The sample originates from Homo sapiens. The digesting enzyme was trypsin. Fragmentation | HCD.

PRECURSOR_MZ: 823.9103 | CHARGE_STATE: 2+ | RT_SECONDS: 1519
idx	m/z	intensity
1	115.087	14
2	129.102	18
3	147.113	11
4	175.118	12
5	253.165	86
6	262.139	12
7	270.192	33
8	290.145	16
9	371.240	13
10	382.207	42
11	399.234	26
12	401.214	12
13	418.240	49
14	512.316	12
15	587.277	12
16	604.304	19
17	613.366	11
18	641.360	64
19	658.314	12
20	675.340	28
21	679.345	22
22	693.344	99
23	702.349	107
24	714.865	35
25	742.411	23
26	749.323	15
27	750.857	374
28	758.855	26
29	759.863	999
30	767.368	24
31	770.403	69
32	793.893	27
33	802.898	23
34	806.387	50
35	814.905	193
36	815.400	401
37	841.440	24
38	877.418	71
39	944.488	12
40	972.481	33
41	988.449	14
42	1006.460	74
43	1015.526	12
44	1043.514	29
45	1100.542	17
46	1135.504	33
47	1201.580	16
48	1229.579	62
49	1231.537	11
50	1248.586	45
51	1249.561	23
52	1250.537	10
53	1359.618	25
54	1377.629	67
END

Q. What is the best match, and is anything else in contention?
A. IRELEEAMAGERDK - 0.99

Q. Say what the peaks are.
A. 129.102 -> y1-H2O | 147.113 -> y1 | 253.165 -> b2-NH3 | 262.139 -> y2 | 270.192 -> b2 | 371.240 -> a3 | 382.207 -> b3-NH3 | 399.234 -> b3 | 401.214 -> y3-NH3 | 418.240 -> y3 | 512.316 -> b4 | 587.277 -> y5-NH3 | 604.304 -> y5 | 613.366 -> a5 | 641.360 -> b5 | 658.314 -> y6-NH3 | 675.340 -> y6 | 693.344 -> b12(2+) | 742.411 -> a6 | 750.857 -> b13(2+) | 758.855 -> y13-NH3(2+) | 767.368 -> y13(2+) | 770.403 -> b6 | 806.387 -> y7 | 814.905 -> p-H2O(2+) | 815.400 -> p-NH3(2+) | 841.440 -> b7 | 877.418 -> y8 | 944.488 -> a8 | 972.481 -> b8 | 988.449 -> y9-H2O | 1006.460 -> y9 | 1015.526 -> a9 | 1043.514 -> b9 | 1100.542 -> b10 | 1135.504 -> y10 | 1201.580 -> a11 | 1229.579 -> b11 | 1248.586 -> y11 | 1359.618 -> y12-H2O | 1377.629 -> y12